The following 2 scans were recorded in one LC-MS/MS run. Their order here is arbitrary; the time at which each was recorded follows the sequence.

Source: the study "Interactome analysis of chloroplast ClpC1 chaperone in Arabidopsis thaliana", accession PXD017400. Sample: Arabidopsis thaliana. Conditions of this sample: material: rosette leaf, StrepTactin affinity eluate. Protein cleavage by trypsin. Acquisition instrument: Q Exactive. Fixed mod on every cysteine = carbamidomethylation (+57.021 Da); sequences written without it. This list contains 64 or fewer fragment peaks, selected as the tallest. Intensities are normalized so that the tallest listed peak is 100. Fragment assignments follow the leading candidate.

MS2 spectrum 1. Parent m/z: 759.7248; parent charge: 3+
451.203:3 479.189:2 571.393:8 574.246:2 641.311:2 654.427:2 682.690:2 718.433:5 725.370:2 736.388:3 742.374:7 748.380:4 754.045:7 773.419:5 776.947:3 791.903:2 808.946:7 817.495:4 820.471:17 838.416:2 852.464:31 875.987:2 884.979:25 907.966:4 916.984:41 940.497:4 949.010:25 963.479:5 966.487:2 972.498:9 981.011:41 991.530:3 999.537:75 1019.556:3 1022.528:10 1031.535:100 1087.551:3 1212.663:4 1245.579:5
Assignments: y5 at 571.393 | b5 at 574.246 | y6-CH4SO at 654.427 | y6 at 718.433 | prec-NH3³⁺ at 754.045 | y14²⁺ at 773.419 | y15-CH4SO²⁺ at 776.947 | y15²⁺ at 808.946 | y7 at 817.495 | y16²⁺ at 852.464 | y17-CH4SO²⁺ at 884.979 | y17-H2O²⁺ at 907.966 | y17²⁺ at 916.984 | y18-CH4SO²⁺ at 949.010 | y18-NH3²⁺ at 972.498 | y18²⁺ at 981.011 | y19-CH4SO²⁺ at 999.537 | y9 at 1019.556 | y19-H2O²⁺ at 1022.528 | y19²⁺ at 1031.535 | y12-CH4SO at 1212.663
Leading candidate: SQTQESAIRGAESDVM[+15.9949]GLLLR [confident]
RT: 37.5 min

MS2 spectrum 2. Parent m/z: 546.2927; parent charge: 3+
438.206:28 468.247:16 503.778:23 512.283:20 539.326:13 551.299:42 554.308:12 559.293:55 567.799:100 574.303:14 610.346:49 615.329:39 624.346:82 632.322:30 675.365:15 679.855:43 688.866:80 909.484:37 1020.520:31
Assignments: b4 at 438.206 | int. EPQL at 468.247 | b9²⁺ at 503.778 | b5 at 551.299 | b10-NH3²⁺ at 559.293 | b10²⁺ at 567.799 | b11-H2O²⁺ at 615.329 | b11²⁺ at 624.346 | b12-H2O²⁺ at 679.855 | b12²⁺ at 688.866 | b8 at 909.484
Leading candidate: NVSHLKTEPQLELE [confident]
RT: 24.5 min